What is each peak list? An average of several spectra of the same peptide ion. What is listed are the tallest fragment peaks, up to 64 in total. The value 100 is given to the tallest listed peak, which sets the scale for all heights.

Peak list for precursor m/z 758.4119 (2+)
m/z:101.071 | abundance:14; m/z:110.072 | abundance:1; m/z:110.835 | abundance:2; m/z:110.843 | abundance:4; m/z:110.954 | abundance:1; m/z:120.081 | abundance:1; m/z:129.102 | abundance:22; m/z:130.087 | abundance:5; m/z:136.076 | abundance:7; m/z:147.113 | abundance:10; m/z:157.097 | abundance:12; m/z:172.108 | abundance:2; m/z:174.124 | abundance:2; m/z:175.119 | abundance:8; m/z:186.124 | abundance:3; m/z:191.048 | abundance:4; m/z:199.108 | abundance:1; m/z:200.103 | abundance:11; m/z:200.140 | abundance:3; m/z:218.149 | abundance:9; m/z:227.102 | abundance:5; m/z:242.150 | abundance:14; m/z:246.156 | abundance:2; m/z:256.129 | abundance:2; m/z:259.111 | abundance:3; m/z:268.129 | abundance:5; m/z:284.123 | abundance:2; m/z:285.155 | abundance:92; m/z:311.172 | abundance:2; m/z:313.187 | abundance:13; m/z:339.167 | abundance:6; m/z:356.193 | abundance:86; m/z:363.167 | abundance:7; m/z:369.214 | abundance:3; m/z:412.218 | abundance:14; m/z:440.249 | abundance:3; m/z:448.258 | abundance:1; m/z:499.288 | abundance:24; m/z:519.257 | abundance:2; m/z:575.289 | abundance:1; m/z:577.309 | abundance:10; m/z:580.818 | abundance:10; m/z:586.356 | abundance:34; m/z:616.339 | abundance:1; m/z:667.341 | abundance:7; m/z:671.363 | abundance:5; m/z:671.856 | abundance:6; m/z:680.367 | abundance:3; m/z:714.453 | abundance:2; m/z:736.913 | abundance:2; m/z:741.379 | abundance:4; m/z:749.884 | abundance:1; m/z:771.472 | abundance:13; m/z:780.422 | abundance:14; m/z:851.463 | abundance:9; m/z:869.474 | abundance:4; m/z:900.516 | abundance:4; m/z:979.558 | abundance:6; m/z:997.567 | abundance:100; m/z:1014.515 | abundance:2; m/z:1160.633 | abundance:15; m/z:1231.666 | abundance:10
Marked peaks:
  997.567 y10
  285.155 b2
  356.193 b3
  586.356 y6
  499.288 y10(2+)
  129.102 a1
  1160.633 y11
  101.071 Imm-Q
  412.218 int. PEGK
  313.187 int. KPS
  771.472 y8
  157.097 b1
  200.103 int. QA
  1231.666 y12
  580.818 y11(2+)
  147.113 y1
  218.149 y2
  136.076 Imm-Y
  363.167 int. QAY
  671.856 y13-NH3(2+)
  979.558 y10-H2O
  339.167 b3-NH3
  227.102 int. PE
  130.087 y1-NH3
  268.129 b2-NH3
  671.363 y13-H2O(2+)
  900.516 y9
  186.124 int. GK
  369.214 int. PSAI
  440.249 int. PSAIA
  200.140 y2-H2O
  680.367 y13(2+)
  519.257 b4
  256.129 int. PSA
  284.123 int. PEG
  714.453 y7
  172.108 int. QA-CO
  616.339 y12(2+)
  199.108 int. PE-CO
Proposed peptide: (carb)-IQAYPEGKPSAIAK (confident)
Modified residues: carbamylation on the N-terminus
Molecular formula: C68H110N18O21
Calculated mass: 1514.8093 Da
Explained intensity: 85%
Bonds covered: 10 of 13
Protein match: Protein YiiM (yiiM, P32157)

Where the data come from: Sample organism: Escherichia coli. MS/MS fragmentation: HCD.